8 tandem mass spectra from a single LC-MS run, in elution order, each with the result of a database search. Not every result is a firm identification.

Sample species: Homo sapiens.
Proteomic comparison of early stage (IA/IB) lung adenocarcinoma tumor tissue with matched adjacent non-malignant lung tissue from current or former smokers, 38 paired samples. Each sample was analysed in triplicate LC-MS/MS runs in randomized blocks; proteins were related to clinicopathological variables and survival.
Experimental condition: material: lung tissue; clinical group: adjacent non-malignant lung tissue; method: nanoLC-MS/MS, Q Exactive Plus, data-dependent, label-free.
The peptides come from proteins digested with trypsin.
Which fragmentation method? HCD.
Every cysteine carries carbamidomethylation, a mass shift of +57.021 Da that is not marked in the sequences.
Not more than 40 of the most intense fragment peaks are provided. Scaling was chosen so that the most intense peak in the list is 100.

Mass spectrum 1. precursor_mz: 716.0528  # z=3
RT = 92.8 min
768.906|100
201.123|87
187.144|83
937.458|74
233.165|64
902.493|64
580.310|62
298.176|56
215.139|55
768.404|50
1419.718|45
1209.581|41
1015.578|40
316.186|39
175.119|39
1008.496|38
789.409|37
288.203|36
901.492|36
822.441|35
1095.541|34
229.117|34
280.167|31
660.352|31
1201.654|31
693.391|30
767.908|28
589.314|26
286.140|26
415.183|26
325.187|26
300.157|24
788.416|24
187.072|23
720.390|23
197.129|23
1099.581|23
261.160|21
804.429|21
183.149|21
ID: TLTLPSLPLNSADEIYELR isolated at M+1
How sure: very likely, 90%
Could also be: none
Monoisotopic mass: 2144.1365 Da | Cleavages seen: 12 of 18
Fragment matches: int(SL) = 201.12, a2 = 187.14, y7 = 937.46, y4 = 580.31, b3-H2O = 298.18, b2 = 215.14, y12 = 1419.72, y10 = 1209.58, b3 = 316.19, y1 = 175.12, y8 = 1008.50, y2 = 288.20, y6 = 822.44, y9 = 1095.54, y5 = 693.39, int(PLN) = 325.19, int(AD) = 187.07, b2-H2O = 197.13, y6-H2O = 804.43

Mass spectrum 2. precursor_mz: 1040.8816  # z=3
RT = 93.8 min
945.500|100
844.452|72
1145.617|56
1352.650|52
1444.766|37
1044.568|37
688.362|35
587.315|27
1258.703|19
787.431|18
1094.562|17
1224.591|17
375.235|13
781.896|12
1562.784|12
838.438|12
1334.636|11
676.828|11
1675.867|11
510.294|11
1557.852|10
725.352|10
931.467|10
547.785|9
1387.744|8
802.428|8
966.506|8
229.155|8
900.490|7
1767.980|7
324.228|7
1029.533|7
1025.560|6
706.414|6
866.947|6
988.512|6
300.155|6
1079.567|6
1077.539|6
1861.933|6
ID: EEPPRPEFLEQPLLGELTVTGVTPDSLR isolated at M+1
How sure: very likely, 90%
Could also be: none
Monoisotopic mass: 3118.6186 Da | Cleavages seen: 15 of 27
Fragment matches: y9 = 945.50, y8 = 844.45, y11 = 1145.62, b11 = 1352.65, y14 = 1444.77, y10 = 1044.57, y6 = 688.36, y5 = 587.32, y12 = 1258.70, y7 = 787.43, b10 = 1224.59, y3 = 375.24, b13^2+ = 781.90, b13 = 1562.78, b14^2+ = 838.44, b11-H2O = 1334.64, b11^2+ = 676.83, b14 = 1675.87, int(PLLGE) = 510.29, y15 = 1557.85, b12^2+ = 725.35, b16^2+ = 931.47, y13 = 1387.74, y17 = 1767.98, int(PLL) = 324.23, b18-H2O^2+ = 1029.53, b15^2+ = 866.95, int(LGE) = 300.16, b9-H2O = 1077.54, b16 = 1861.93

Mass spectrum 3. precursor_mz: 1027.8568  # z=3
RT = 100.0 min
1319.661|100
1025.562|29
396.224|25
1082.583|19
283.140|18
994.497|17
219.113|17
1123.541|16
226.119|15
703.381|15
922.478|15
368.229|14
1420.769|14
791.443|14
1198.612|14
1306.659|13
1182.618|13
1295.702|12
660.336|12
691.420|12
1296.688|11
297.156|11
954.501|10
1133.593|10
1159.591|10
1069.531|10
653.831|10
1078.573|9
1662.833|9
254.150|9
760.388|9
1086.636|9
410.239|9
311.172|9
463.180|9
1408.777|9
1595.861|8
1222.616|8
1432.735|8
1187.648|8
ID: IHYLYLQNNFITELPVESFQN(deam)ATGLR
How sure: toss-up, 50%
Could also be: IHYLYLQNNFITELPVESFQ(deam)NATGLR, long shot, 35%
Positional isomers that this scan does not fully resolve.
Fragment matches (top candidate): y12 = 1319.66, y9 = 994.50, y10 = 1123.54, b10 = 1306.66, y12^2+ = 660.34, b9 = 1159.59, b10^2+ = 653.83, y15 = 1662.83, y7 = 760.39, y11 = 1222.62, y13 = 1432.74

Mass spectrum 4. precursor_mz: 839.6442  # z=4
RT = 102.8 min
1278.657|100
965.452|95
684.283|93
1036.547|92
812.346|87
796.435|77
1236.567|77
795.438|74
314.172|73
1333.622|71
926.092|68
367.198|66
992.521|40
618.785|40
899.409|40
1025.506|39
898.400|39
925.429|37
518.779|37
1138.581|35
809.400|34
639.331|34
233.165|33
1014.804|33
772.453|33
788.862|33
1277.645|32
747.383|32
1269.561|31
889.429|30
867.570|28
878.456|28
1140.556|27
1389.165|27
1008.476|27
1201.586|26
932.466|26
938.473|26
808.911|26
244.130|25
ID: AELFTQSCADLDKWLHGLESQIQSDDYGK isolated at M+1
How sure: very likely, 85%
Could also be: AELFTQ(deam)SCADLDKWLHGLESQIQSDDYGK, long shot, 5%
A deamidated peptide is hard to tell from a heavier isotope of the unmodified one.
Monoisotopic mass: 3353.5510 Da | Cleavages seen: 9 of 28
Fragment matches (top candidate): y25^3+ = 965.45, y6 = 684.28, y7 = 812.35, b11 = 1236.57, b3 = 314.17, y3 = 367.20, y8 = 925.43, y14^2+ = 788.86, y11 = 1269.56

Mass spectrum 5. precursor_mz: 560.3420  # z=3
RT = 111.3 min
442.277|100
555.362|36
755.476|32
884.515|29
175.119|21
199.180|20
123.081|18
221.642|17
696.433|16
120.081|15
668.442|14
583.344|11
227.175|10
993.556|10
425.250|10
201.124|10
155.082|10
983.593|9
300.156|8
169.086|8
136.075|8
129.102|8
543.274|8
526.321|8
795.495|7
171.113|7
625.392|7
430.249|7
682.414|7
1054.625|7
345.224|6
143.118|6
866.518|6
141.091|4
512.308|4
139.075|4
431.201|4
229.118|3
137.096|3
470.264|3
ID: ILGIEVAVESLLPGIR
How sure: near certain, 99%
Could also be: none
Monoisotopic mass: 1678.0029 Da | Cleavages seen: 11 of 15
Fragment matches: y4 = 442.28, y5 = 555.36, y7 = 755.48, y8 = 884.52, y1 = 175.12, a2 = 199.18, y4^2+ = 221.64, b7 = 696.43, y6 = 668.44, b2 = 227.18, b10-H2O = 993.56, y4-NH3 = 425.25, int(SL) = 201.12, int(PG) = 155.08, y9 = 983.59, int(GIE) = 300.16, b5 = 526.32, b8 = 795.50, int(LG) = 171.11, b6 = 625.39, y10 = 1054.63, y3 = 345.22, int(LG-CO) = 143.12, y8-H2O = 866.52, int(EV) = 229.12

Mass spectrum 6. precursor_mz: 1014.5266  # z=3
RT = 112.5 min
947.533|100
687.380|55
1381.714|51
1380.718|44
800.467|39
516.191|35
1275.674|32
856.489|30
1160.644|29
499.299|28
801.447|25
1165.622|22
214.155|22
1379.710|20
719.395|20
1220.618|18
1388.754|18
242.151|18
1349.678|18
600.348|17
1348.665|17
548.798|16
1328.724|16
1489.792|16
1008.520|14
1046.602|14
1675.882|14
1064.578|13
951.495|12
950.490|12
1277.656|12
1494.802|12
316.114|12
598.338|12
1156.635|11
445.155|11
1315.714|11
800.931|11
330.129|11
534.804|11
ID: QLNGDAFIGHALQWTLDNVFLSTPNLR isolated at M+1
How sure: toss-up, 60%
Could also be: QLN(deam)GDAFIGHALQWTLDNVFLSTPNLR, long shot, 30%; other, long shot, 10%
Fragment matches (top candidate): y8 = 947.53, y6 = 687.38, y7 = 800.47, y11 = 1275.67, y10 = 1160.64, y4 = 499.30, a2 = 214.16, b12-NH3 = 1220.62, y12 = 1388.75, b2 = 242.15, b13-NH3 iso1 = 1349.68, y5 = 600.35, b13-NH3 = 1348.67, y13 = 1489.79, prec-NH3^3+ = 1008.52, y9 = 1046.60, y14 = 1675.88

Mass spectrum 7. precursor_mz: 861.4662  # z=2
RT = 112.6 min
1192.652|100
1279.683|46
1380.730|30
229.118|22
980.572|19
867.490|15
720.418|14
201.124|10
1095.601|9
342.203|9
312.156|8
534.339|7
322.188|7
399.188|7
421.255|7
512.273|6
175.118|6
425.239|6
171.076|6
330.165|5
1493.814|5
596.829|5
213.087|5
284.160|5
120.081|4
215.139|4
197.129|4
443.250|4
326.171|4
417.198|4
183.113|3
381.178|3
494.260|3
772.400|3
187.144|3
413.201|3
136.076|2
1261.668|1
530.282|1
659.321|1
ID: LN(deam)LTSPDLFWLVFR
How sure: near certain, 99%
Could also be: none
Monoisotopic mass: 1720.9188 Da | Cleavages seen: 12 of 13
Fragment matches: y9 = 1192.65, y10 = 1279.68, y11 = 1380.73, b2 = 229.12, y7 = 980.57, y6 = 867.49, y5 = 720.42, a2 = 201.12, y8 = 1095.60, b3 = 342.20, int(N(deam)LT-H2O) = 312.16, y4 = 534.34, y2 = 322.19, y3 = 421.26, b5-H2O = 512.27, y1 = 175.12, b4-H2O = 425.24, int(N(deam)LT) = 330.17, y12 = 1493.81, y9^2+ = 596.83, int(PD) = 213.09, immonium F = 120.08, int(LT) = 215.14, int(LT-H2O) = 197.13, b4 = 443.25, int(PDL) = 326.17, int(N(deam)LTS) = 417.20, int(PDLFWL) = 772.40, int(LT-CO) = 187.14, int(SPDL) = 413.20, y10-H2O = 1261.67, b5 = 530.28, int(PDLFW) = 659.32

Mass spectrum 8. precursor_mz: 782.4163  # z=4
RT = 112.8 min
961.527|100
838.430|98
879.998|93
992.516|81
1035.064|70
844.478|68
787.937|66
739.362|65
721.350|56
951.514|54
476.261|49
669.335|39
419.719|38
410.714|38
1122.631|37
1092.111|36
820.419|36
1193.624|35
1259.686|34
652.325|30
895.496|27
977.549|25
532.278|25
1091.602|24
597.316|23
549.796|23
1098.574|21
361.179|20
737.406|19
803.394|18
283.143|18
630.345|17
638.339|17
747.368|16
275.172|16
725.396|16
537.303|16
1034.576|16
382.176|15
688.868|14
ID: (carb)-M(ox)LGSPVDSVLFYAITTLHNLLLHQEGAK
How sure: very likely, 90%
Could also be: none
Monoisotopic mass: 3125.6220 Da | Cleavages seen: 13 of 27
Fragment matches: y17^2+ = 961.53, y16^2+ = 880.00, y18^2+ = 1035.06, y15^2+ = 844.48, y14^2+ = 787.94, y6 = 669.34, y10 = 1122.63, y19^2+ iso1 = 1092.11, y11 = 1259.69, y8 = 895.50, y5 = 532.28, y19^2+ = 1091.60, y13^2+ = 737.41, y11^2+ = 630.35, y3 = 275.17, int(FYA) = 382.18